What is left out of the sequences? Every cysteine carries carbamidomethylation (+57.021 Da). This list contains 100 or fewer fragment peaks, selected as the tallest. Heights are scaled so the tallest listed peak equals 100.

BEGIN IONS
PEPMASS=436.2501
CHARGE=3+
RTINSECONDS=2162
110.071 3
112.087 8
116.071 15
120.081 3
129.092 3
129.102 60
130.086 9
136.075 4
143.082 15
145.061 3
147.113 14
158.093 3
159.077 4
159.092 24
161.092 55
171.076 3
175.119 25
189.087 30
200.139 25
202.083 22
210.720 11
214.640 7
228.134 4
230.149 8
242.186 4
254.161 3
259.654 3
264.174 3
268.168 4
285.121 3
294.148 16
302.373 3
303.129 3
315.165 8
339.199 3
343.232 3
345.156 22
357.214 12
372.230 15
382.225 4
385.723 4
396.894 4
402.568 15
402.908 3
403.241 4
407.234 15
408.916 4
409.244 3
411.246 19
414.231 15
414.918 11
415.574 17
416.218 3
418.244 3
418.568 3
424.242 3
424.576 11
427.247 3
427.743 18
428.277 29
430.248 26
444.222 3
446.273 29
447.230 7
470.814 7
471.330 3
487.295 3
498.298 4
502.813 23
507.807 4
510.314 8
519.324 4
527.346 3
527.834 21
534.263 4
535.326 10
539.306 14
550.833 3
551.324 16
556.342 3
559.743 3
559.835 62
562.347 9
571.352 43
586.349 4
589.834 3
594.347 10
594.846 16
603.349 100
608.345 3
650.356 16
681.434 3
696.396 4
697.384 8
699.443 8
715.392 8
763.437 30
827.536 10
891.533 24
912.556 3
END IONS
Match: TSNIKLDKIM[Oxidation]K, probability 0.99
Calculated mass: 1305.7326 Da
Share of listed intensity explained: 64%
Cleavages seen: 10 of 10
Source protein: Rho-associated protein kinase 1 (ROCK1, Q13464)
Precursor neutral mass: 1305.728 Da
Residues the ladder does not order: none
Peaks accounted for: y_1 at 147.11; y_2 at 294.15; y_3 at 407.23; y_4 at 535.33; y_4(2+) at 268.17; y_5 at 650.36; y_6 at 763.44; y_6(2+) at 382.23; y_7 at 891.53; y_7(2+) at 446.27; y_8(2+) at 502.81; y_9(2+) at 559.84; y_10(2+) at 603.35; y_10(3+) at 402.57; b_2 at 189.09; b_3 at 303.13; b_4 at 416.22; y_1-H2O at 129.10; y_1-NH3 at 130.09; y_2-CH4SO at 230.15; y_3-CH4SO at 343.23; y_4-CH4SO at 471.33; y_4-NH3(2+) at 259.65; y_6-CH4SO at 699.44; y_7-CH4SO at 827.54; y_8-CH4SO(2+) at 470.81; y_9-CH4SO(2+) at 527.83; y_9-H2O(2+) at 550.83; y_9-NH3(2+) at 551.32; y_10-CH4SO(2+) at 571.35; y_10-H2O(2+) at 594.35; b_2-H2O at 171.08; b_3-H2O at 285.12; b_9-H2O(2+) at 498.30; a_2 at 161.09; precursor-CH4SO(3+) at 414.92; precursor-H2O(3+) at 430.25; internal NI-CO at 200.14; internal SN at 202.08; internal NI at 228.13; internal IK at 242.19; internal SNI at 315.17; internal KLD at 357.21

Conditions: This sample is of Homo sapiens origin. Recorded for this sample: material: cultured breast cancer cells. The proteins underwent trypsin digestion. Tandem mass spectra were obtained by HCD.